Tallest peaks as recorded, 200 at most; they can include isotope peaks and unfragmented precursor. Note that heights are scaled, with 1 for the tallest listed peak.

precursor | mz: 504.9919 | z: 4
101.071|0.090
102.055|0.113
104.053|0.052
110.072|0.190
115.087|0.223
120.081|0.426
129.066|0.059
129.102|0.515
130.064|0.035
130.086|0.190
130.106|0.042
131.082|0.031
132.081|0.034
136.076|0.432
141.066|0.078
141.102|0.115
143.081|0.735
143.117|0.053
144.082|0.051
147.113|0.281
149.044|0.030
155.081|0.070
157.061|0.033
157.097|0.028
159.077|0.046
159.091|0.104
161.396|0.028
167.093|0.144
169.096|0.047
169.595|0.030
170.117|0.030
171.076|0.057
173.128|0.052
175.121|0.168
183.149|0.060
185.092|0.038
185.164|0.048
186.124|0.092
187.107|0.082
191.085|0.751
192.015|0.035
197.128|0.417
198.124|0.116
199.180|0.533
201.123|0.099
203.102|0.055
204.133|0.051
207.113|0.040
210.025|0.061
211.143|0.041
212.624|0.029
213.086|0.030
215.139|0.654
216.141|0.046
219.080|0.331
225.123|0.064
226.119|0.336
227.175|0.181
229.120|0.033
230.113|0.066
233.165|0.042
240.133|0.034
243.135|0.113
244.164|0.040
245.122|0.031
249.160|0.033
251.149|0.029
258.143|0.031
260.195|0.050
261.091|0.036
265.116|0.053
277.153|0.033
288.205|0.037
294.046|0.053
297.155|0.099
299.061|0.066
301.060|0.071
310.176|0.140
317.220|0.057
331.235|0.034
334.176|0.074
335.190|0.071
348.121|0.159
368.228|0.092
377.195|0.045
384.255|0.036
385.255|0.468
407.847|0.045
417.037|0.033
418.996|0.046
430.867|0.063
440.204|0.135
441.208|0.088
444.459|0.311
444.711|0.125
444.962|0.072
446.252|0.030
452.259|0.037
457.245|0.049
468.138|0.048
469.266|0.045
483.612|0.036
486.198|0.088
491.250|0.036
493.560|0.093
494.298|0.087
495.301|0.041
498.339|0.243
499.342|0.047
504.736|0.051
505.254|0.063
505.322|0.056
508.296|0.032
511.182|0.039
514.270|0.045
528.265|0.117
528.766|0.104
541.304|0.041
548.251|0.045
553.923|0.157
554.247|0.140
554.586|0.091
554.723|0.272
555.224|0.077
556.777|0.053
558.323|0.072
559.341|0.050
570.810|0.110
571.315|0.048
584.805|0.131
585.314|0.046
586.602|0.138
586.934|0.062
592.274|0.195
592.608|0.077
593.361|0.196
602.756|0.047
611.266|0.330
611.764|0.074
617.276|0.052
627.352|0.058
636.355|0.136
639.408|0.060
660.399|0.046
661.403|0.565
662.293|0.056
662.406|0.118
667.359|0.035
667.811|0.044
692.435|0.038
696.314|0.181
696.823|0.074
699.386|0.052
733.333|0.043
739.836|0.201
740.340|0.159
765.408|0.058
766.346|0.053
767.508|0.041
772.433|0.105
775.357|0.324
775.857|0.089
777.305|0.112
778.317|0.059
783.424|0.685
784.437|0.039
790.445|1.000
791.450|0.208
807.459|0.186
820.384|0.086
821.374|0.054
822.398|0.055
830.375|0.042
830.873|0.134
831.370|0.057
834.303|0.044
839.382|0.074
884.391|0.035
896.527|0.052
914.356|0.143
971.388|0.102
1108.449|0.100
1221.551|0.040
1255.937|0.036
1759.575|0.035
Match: ELPQASGLLHH[+57.0215]C[+57.0215]C[+57.0215]FYK
Chance of being right: 80%
Not ruled out: ELPQASGLLH[+57.0215]HC[+57.0215]C[+57.0215]FYK [5%]
The doubt is over which residue is modified.
Source protein: Amine oxidase [copper-containing] 3 (Aoc3, O70423) | Residues: 187-202 | Species: Mus musculus
Peak identities under the best match:
m/z 101.071: immonium Q
m/z 102.055: a1
m/z 110.072: immonium H
m/z 120.081: immonium F
m/z 129.102: y1-H2O
m/z 130.086: y1-NH3
m/z 130.106: y1-H2O isotope
m/z 136.076: immonium Y
m/z 147.113: y1
m/z 215.139: a2
m/z 216.141: a2 isotope
m/z 225.123: b2-H2O
m/z 240.133: int. SGL-H2O
m/z 243.135: b2
m/z 258.143: int. SGL
m/z 297.155: int. PQA
m/z 310.176: y2
m/z 407.847: y8^3
m/z 441.208: int. PQASG
m/z 444.459: y14^4
m/z 444.711: y14^4 isotope
m/z 444.962: y14^4 2nd isotope
m/z 457.245: y3
m/z 468.138: int. C[+57.0215]C[+57.0215]F
m/z 486.198: y6^2
m/z 493.560: y11^3
m/z 554.723: y7^2
m/z 555.224: y7^2 isotope
m/z 592.274: y14^3
m/z 592.608: y14^3 isotope
m/z 602.756: y8-NH3^2
m/z 611.266: y8^2
m/z 611.764: y8^2 isotope
m/z 617.276: y4
m/z 667.811: y9^2
m/z 696.314: y10^2
m/z 739.836: y11^2
m/z 740.340: y11^2 isotope
m/z 766.346: y12-H2O^2
m/z 775.357: y12^2
m/z 775.857: y12^2 isotope
m/z 777.305: y5
m/z 830.375: y13-H2O^2
m/z 830.873: y13-NH3^2
m/z 831.370: y13-NH3^2 isotope
m/z 839.382: y13^2
m/z 971.388: y6
m/z 1108.449: y7

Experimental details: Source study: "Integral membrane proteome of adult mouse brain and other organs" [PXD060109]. Sample source (organism): Mus musculus. The sample: genotype: wild type; material: bladder; extract: integral membrane fraction (carbonate-extracted); time: adult. The digest was prepared with trypsin.